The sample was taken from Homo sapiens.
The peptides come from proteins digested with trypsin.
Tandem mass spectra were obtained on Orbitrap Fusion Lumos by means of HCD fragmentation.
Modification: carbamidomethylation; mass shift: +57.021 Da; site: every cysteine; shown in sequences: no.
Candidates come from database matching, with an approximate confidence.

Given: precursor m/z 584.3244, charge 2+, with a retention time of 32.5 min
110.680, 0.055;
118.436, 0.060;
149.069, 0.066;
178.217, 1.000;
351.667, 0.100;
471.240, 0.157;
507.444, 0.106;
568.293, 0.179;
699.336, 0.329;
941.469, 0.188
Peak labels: [(568.29, "y5"), (699.34, "y6"), (941.47, "y7"), (471.24, "y7++")]
Putative peptide: LLK[GG]MAQGHR, fairly confident, 90%
Mods: a diglycine remnant of ubiquitin on K3; Precursor error: +0.0 ppm; Bonds covered: 3 of 8; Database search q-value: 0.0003; Measured neutral mass: 1166.634 Da; Order taken from the database: A5-R9